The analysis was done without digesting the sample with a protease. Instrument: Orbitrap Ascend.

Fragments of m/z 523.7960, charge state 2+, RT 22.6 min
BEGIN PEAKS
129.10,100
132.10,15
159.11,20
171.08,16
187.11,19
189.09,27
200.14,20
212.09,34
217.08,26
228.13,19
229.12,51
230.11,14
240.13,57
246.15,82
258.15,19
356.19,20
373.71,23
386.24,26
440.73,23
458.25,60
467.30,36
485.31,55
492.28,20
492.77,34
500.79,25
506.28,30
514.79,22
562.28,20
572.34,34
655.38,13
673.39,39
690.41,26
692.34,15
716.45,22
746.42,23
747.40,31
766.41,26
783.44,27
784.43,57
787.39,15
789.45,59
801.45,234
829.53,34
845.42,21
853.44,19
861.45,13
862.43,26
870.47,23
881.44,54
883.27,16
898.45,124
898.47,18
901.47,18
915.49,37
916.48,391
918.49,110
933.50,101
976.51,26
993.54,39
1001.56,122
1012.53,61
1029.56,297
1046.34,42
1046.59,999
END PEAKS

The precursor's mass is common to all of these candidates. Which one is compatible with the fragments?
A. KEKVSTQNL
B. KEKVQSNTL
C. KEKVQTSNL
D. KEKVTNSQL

KEKVSTQNL (A). The b and y ion matches total 13 for A, 9 for B, 11 for C and 9 for D.

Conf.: confident, 99%
Annotated peaks: 132.10 y1+ | 228.13 y2-H2O+ | 229.12 y2-NH3+ | 240.13 b2-H2O+ | 246.15 y2+ | 258.15 b2+ | 356.19 y3-H2O+ | 386.24 b3+ | 458.25 b8++ | 467.30 b4-H2O+ | 485.31 b4+ | 514.79 precursor-H2O++ | 562.28 y5+ | 572.34 b5+ | 655.38 b6-H2O+ | 673.39 b6+ | 783.44 b7-H2O+ | 784.43 b7-NH3+ | 789.45 y7+ | 801.45 b7+ | 898.47 b8-NH3+ | 901.47 y8-NH3+ | 915.49 b8+ | 918.49 y8+ | 1046.59 precursor+